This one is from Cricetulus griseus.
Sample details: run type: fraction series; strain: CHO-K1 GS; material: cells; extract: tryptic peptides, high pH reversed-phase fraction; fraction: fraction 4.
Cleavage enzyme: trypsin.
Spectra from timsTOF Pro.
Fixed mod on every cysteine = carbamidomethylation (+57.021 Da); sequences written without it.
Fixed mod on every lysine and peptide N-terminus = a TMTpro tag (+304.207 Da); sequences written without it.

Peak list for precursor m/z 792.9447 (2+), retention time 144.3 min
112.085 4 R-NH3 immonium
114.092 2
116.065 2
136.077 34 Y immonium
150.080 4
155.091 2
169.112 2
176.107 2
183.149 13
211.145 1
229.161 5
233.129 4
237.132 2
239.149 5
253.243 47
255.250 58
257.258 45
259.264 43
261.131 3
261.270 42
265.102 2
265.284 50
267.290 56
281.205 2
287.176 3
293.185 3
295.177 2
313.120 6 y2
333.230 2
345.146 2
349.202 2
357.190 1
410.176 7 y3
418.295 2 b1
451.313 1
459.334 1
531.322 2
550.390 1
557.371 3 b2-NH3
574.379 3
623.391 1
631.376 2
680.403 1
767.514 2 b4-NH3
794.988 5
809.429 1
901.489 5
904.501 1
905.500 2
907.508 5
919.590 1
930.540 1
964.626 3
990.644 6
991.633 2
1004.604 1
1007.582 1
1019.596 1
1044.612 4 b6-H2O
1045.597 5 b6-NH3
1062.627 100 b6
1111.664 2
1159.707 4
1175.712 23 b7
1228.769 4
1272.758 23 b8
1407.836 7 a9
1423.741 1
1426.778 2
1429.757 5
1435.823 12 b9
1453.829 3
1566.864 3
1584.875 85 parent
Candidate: LRPLYDIPYM, probability 0.95
Mods: only the fixed ones
Theoretical neutral mass: 1583.8706 Da
Error: +2.7 ppm
Backbone bonds with an ion: 5 of 9
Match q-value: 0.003
Neutral mass: 1583.875 Da
Specificity: one end was not made by the enzyme